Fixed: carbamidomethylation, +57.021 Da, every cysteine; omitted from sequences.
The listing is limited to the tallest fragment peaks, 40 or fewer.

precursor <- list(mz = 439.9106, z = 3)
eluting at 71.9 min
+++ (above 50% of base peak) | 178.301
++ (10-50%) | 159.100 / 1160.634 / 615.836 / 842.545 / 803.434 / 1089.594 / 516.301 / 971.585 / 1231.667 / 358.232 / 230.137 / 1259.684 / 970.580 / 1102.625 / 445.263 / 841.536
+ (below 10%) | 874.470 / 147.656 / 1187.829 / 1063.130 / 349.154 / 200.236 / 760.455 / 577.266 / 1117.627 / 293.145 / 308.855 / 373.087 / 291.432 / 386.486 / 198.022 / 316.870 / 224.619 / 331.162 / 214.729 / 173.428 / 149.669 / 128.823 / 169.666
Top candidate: AEMEVLLASKAR
Probability: 99%
Elemental formula: C56H100N16O18S | Calculated monoisotopic mass: 1316.7122 Da | Precursor mass error: -1.7 ppm | Intensity explained: 52% | Cleavages seen: 9 of 11 | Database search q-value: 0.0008 | Source protein: Plectin (PLEC, Q15149) | Position in protein: 1899-1910 | Taxon: Homo sapiens | Precursor neutral mass: 1316.710 Da
What each peak is:
z1 159.10
c11 1160.63
z11^2 615.84
z8+H 842.55
c7 803.43
c10 1089.59
z5 516.30
z9+H 971.59
z11+H 1231.67
z3 358.23
z2 230.14
z9 970.58
z10+H 1102.63
z4 445.26
z8 841.54
c8 874.47
c3 349.15
c5 577.27

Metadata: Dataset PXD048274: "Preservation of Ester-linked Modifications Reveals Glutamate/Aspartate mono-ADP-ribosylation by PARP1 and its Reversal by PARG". Source organism: Homo sapiens. Recorded for this sample: strain: U2OS; material: cells; genotype: HPF1 knockout; treatment: hydrogen peroxide; dose: 2 mM; time: 10 min; extract: nuclear soluble fraction, mono-ADP-ribose peptide enrichment. Cleaved with trypsin. Fragment spectra were generated by ETD and measured on Orbitrap Fusion Lumos.